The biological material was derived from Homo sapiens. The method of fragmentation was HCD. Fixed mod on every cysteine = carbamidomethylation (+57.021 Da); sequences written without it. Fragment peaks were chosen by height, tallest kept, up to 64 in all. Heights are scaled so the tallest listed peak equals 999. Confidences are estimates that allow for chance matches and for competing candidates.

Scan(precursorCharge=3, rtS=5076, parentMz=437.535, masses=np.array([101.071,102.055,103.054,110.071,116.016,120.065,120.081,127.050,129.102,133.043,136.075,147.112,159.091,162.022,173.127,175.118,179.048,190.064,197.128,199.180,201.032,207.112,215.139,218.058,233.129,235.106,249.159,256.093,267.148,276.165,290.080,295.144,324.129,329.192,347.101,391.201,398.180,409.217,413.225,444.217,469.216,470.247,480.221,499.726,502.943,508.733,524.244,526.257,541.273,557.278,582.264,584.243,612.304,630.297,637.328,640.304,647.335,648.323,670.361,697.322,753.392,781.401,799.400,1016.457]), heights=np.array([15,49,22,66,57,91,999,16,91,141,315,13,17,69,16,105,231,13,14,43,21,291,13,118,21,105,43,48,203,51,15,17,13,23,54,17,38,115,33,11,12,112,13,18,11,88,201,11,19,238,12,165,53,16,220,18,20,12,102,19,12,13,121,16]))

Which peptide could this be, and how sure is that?
FFGCELSGHTR (very strong, 99%)

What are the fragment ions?
y(1) at 175.118 | y(2) at 276.165 | y(3) at 413.225 | y(4) at 470.247 | y(5) at 557.278 | y(6) at 670.361 | y(7) at 799.400 | y(8)^2 at 480.221 | y(9) at 1016.457 | y(9)^2 at 508.733 | y(10)^2 at 582.264 | b(2) at 295.144 | y(7)-18 at 781.401 | y(7)-18^2 at 391.201 | y(9)-18^2 at 499.726 | a(2) at 267.148 | GC-28 internal at 190.064 | GC internal at 218.058 | CE internal at 290.080 | GCE internal at 347.101 | imm E at 102.055 | imm H at 110.071 | imm F at 120.081 | imm C(cam) at 133.043

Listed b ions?
b2.

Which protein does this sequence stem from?
Nucleoplasmin-3 (NPM3, O75607), residues 38 to 48.